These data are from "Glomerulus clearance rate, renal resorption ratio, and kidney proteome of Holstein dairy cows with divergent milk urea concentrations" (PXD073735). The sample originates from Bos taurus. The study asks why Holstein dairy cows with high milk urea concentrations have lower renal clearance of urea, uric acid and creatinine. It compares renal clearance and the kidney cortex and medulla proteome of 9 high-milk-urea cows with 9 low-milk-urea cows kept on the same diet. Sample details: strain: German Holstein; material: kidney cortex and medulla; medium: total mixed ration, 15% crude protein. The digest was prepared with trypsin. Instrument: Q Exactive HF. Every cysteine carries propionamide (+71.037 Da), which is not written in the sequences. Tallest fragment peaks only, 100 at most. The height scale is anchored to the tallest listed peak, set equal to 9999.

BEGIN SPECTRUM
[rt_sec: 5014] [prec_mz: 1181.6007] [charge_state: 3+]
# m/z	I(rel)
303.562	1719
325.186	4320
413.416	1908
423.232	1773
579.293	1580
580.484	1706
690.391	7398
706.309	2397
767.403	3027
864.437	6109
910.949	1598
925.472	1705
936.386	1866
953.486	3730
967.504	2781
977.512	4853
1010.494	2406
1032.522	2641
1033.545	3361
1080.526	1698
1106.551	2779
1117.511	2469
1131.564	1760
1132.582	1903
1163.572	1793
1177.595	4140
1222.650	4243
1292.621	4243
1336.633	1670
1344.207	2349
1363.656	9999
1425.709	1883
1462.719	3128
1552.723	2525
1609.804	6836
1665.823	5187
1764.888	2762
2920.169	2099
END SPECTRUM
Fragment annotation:
423.232	y_3
579.293	b_6-18
690.391	y_6
767.403	b_8
864.437	y_7
910.949	b_18(2+)
953.486	b_9
967.504	b_19(2+)
977.512	y_8
1010.494	b_10
1032.522	b_20-17(2+)
1106.551	y_9
1177.595	y_10
1222.650	b_12
1292.621	y_11
1363.656	y_12
1462.719	y_13
1609.804	y_14
Best hit: VHTASTGLWGLVNNAGQNIFVADAELCPVATFR [0.90]
Modified residues: only the fixed ones | Elemental formula: C158H244N44O47S | Monoisotopic mass: 3541.7776 Da | Matched intensity: 61% | Backbone bonds with an ion: 15 of 32 | Taxon: Bos taurus | Precursor neutral mass: 3541.780 Da